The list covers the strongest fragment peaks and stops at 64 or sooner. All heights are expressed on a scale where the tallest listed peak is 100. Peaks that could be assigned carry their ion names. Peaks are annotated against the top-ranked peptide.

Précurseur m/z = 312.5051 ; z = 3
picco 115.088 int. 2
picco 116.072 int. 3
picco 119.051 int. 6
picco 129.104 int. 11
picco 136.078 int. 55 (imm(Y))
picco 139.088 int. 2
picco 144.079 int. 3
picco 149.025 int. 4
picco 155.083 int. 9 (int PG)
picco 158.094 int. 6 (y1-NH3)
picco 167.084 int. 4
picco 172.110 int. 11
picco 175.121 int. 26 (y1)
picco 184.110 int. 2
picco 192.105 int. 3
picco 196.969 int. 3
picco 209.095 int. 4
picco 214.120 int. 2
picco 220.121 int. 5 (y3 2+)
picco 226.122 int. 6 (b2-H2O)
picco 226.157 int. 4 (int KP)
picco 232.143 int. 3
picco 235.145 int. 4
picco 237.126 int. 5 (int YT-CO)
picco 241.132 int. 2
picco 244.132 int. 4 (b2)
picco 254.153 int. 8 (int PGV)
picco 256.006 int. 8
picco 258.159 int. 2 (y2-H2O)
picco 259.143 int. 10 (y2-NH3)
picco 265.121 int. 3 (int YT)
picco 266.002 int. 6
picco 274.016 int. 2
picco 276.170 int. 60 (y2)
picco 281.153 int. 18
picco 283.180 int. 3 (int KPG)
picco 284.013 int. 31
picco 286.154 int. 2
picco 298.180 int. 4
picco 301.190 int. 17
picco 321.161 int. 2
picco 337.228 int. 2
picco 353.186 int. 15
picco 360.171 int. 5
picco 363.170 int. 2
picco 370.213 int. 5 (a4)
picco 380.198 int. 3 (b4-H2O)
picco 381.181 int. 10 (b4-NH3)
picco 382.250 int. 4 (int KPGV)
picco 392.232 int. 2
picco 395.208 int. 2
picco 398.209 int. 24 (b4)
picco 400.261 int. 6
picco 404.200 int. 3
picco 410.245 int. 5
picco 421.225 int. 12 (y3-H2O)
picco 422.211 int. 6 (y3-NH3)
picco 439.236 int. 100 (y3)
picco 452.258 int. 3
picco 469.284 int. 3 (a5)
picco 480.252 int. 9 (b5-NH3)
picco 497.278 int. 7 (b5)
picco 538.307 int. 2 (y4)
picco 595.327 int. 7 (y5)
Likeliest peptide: DKPGVYTR
Confidence in the match: 0.99
Alternative assignments: none found
PTMs: none
Molecular formula: C41H66N12O13
Precursor error: +6.7 ppm
Intensity explained: 66%
Bond coverage: 6 of 7

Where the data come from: Sample: Homo sapiens. Proteins were proteolysed with trypsin. The experiment used HCD for fragmentation.